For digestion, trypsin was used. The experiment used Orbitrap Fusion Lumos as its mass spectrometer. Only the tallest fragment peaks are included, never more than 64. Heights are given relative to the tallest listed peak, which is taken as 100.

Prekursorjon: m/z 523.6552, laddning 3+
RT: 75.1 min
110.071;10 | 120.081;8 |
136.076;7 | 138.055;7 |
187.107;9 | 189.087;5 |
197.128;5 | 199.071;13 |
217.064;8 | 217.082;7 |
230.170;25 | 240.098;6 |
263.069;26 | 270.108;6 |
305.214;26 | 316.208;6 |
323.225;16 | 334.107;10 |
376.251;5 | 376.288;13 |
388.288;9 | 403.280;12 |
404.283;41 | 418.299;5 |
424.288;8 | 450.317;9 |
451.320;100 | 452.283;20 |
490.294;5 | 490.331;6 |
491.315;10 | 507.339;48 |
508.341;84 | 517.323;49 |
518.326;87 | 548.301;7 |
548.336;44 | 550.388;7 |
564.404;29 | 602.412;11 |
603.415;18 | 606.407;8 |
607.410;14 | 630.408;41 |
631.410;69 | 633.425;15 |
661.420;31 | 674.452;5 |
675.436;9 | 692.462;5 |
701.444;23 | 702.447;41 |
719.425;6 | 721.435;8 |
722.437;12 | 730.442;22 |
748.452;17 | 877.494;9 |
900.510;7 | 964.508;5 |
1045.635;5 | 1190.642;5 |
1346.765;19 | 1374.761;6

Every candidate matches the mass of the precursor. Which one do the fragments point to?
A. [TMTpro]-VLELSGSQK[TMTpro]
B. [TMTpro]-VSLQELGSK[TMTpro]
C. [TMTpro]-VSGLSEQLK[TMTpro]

Choose C, [TMTpro]-VSGLSEQLK[TMTpro].

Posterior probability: 0.99
Peak identities:
305.21  cleaved tag
376.29  a1
404.28  b1
451.32  y1
491.32  b2
548.34  b3
564.40  y2
633.43  a4
661.42  b4
674.45  y3-H2O
675.44  y3-NH3
692.46  y3
730.44  b5-H2O
748.45  b5
877.49  b6
Likely also present: [TMTpro]-VNLAM[Oxidation]DVGK[TMTpro] (3+, m/z 524.31): y2 508.34, b2 518.33, y3 607.41, b3 631.41, b4 702.45, y4 722.44, b6 964.51